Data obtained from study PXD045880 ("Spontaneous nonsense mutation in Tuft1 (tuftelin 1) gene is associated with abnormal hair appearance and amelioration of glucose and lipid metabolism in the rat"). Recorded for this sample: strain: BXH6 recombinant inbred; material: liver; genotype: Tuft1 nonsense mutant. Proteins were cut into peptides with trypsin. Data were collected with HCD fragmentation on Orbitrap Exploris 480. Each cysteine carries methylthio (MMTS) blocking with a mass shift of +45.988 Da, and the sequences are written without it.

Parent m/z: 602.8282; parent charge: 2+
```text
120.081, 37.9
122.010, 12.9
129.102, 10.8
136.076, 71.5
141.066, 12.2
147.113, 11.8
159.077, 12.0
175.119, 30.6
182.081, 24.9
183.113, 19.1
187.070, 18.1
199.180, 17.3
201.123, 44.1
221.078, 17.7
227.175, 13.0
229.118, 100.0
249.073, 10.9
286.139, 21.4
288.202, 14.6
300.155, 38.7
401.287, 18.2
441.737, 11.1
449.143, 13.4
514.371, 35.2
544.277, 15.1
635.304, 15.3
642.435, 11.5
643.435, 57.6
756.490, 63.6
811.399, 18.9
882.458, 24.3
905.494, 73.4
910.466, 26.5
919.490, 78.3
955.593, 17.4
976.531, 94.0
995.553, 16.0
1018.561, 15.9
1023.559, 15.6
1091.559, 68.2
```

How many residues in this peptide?
10 residues.

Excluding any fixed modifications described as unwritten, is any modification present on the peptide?
No modification to report.

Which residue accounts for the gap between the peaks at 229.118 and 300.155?
Delta = 71.037; match: alanine (A) (residue mass 71.037).

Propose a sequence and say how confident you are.
  LDACLELLIR 0.99

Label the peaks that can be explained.
229.118 is b2 | 976.531 is y8 | 905.494 is y7 | 1091.559 is y9 | 756.490 is y6 | 201.123 is a2 | 300.155 is b3 | 514.371 is y4 | 175.119 is y1 | 401.287 is y3 | 187.070 is DA internal | 199.180 is LL-CO internal | 288.202 is y2 | 227.175 is LL internal | 159.077 is DA-CO internal

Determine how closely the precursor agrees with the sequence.
Computed m/z 602.8251, giving +5.2 ppm error.

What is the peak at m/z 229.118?
The peak at m/z 229.118 is assigned to b2, which represents the first 2 residues (LD), charge 1+.

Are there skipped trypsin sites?
None were missed.